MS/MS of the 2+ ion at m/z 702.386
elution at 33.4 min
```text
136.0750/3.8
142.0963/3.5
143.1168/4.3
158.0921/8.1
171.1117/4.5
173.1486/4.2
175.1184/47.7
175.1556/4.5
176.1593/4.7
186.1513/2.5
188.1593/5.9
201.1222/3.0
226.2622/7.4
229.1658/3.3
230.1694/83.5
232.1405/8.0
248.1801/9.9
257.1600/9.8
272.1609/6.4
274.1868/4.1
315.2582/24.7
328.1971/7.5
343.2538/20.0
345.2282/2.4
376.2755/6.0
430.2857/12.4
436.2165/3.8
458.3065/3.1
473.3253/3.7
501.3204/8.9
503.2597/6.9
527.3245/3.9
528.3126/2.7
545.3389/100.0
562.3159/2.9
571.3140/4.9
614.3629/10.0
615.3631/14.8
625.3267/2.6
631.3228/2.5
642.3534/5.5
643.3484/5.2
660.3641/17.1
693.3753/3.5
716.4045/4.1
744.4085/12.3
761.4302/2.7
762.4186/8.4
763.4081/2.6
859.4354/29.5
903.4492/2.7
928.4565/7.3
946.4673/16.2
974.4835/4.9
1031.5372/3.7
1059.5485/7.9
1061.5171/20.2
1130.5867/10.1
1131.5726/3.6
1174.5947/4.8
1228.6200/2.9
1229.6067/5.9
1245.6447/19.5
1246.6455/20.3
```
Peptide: [TMT6plex]-ISANEN[Deamidated]SLAVR
Probability correct: 99%
Mods: a TMT 6/10/11-plex tag on the N-terminus and deamidation on N6 | Matched intensity: 74% | Bond coverage: 10 of 10 | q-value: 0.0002 | Protein's organism: Homo sapiens | Measured neutral mass: 1402.757 Da | Order taken from the database: none
Ion assignments:
| m/z | ion |
|---|---|
| 143.1168 | internal AV-CO |
| 158.0921 | y1-NH3 |
| 171.1117 | internal AV |
| 175.1184 | y1 |
| 201.1222 | internal SL |
| 230.1694 | whole tag |
| 257.1600 | y2-NH3 |
| 272.1609 | internal SLA |
| 274.1868 | y2 |
| 315.2582 | a1 |
| 328.1971 | y3-NH3 |
| 343.2538 | b1 |
| 345.2282 | y3 |
| 430.2857 | b2 |
| 458.3065 | y4 |
| 473.3253 | a3 |
| 501.3204 | b3 |
| 527.3245 | y5-H2O |
| 528.3126 | y5-NH3 |
| 545.3389 | y5 |
| 615.3631 | b4 |
| 642.3534 | y6-H2O |
| 660.3641 | y6 |
| 693.3753 | p-H2O^2 |
| 744.4085 | b5 |
| 859.4354 | b6 |
| 903.4492 | y8 |
| 928.4565 | b7-H2O |
| 946.4673 | b7 |
| 974.4835 | y9 |
| 1059.5485 | b8 |
| 1061.5171 | y10 |
| 1130.5867 | b9 |

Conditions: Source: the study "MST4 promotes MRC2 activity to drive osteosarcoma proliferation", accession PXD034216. The sample material stems from Homo sapiens. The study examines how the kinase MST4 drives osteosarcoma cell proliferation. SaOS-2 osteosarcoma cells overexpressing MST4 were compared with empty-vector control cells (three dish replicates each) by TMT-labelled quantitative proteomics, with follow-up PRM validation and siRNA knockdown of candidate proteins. Conditions of this sample: strain: SaOS-2; material: osteosarcoma cells; tmt mix: MST4 overexpression and empty vector control, three replicates each. The proteins underwent trypsin digestion. Fragmentation by HCD; spectra measured on Orbitrap Fusion.